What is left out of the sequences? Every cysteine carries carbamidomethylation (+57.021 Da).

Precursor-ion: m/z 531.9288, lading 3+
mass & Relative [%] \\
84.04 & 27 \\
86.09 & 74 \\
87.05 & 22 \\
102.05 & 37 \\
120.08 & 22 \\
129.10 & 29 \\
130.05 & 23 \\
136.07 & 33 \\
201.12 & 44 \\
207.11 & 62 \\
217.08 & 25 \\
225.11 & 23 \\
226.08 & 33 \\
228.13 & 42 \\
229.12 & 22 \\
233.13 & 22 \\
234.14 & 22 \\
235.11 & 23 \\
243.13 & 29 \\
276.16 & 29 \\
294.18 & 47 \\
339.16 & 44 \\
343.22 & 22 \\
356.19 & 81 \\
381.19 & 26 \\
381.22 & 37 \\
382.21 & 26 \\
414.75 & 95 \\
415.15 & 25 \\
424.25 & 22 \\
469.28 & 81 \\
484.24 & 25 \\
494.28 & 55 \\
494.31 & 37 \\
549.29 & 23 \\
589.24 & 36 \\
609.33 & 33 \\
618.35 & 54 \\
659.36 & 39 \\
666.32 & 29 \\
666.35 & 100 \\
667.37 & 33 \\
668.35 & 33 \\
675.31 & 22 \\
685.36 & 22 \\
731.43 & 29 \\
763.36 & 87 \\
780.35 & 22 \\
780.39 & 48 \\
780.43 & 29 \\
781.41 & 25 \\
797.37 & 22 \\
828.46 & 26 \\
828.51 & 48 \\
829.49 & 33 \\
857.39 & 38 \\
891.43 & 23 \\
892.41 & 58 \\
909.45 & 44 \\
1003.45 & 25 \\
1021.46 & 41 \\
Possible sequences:
  INQLSEENGDLSFK, 99%
Error: -2.3 ppm | Backbone bonds with an ion: 9 of 13 | Protein match: Nuclear mitotic apparatus protein 1 (NUMA1, Q14980) | Protein positions: 313-326 | Taxon: Homo sapiens | Neutral mass: 1592.765 Da
Interpreted peaks: 666.35 (y6), 763.36 (y7-NH3), 356.19 (b3), 469.28 (b4), 86.09 (Imm-L/I), 892.41 (y8-NH3), 780.39 (y7), 294.18 (y2), 909.45 (y8), 1021.46 (y9-NH3), 381.22 (y3), 102.05 (Imm-E), 494.31 (y4), 609.33 (y5), 129.10 (y1-H2O), 891.43 (y8-H2O), 675.31 (y12-NH3^2), 685.36 (b6), 797.37 (b7-NH3)

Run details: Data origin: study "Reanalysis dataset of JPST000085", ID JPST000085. Source species: Homo sapiens. The peptides come from proteins digested with trypsin. Data were collected on TripleTOF 5600.